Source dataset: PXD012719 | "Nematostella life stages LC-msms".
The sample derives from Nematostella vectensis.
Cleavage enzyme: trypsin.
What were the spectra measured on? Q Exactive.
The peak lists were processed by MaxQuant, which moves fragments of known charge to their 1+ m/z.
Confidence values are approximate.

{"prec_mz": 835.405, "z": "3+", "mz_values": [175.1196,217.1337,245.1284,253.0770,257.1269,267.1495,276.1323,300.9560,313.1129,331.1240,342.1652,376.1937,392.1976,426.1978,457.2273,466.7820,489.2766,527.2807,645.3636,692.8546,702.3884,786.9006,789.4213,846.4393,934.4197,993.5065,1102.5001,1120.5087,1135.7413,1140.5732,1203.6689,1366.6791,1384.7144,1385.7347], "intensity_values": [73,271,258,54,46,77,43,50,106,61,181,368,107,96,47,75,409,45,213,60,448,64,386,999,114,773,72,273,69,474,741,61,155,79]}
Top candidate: DGGTIQQAYWPFFFGSGGVIGSGR
Estimated confidence: high, 99%
Not ruled out: n/a
Formula: C116H162N30O33
Calculated mass: 2503.1921 Da
Bonds covered: 12 of 23
Protein: Epimerase family protein SDR39U1 (NEMVEDRAFT_v1g161857, A7RRE4)
Residues: 198-221
Taxon: Nematostella vectensis
Measured neutral mass: 2503.193 Da
Residues whose order the peaks leave open: D1-T4, I5-Y9, P11-F12, G18-V19, G21-G23
What each peak is: y1 (175.1196) | int. PF-CO (217.1337) | int. PF (245.1284) | b4-H2O (313.1129) | b4 (331.1240) | y4 (376.1937) | int. PFF (392.1976) | b5-H2O (426.1978) | y5 (489.2766) | y7 (645.3636) | y14^2+ (692.8546) | y8 (702.3884) | y9 (789.4213) | y10 (846.4393) | b9 (934.4197) | y11 (993.5065) | b10-H2O (1102.5001) | b10 (1120.5087) | y12 (1140.5732) | y14-H2O (1366.6791) | y14 (1384.7144)